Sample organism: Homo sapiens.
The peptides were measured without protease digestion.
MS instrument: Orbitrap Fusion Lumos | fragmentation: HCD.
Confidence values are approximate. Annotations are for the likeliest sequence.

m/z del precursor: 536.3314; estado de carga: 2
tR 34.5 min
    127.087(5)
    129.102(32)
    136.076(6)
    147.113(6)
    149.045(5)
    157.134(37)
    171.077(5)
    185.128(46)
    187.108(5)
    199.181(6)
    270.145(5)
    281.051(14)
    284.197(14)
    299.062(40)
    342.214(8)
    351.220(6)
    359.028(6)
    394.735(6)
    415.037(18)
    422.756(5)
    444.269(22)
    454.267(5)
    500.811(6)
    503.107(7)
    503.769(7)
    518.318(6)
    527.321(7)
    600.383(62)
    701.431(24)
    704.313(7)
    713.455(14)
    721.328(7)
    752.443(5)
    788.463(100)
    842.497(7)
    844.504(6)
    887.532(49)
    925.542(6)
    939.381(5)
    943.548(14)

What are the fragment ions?
y(1) +K (147.113) | y(5) (600.383) | y(6) +T (701.431) | y(6)++ (351.220) | y(7) +S (788.463) | y(7)++ (394.735) | y(8) +V (887.532) | y(8)++ (444.269) | y(9)++ +L (500.811) | b(2) +AL (185.128) | b(3) +V (284.197) | b(9) (925.542) | y(1)-H2O (129.102) | y(6)-H2O++ (342.214) | b(5)-H2O (454.267) | a(2) (157.134) | precursor-H2O++ (527.321) | int(VS) (187.108)

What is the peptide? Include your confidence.
ALVSTPVRTK
Confidence: firm, 99%

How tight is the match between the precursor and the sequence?
The error is +3.2 ppm, given a calculated m/z of 536.3297.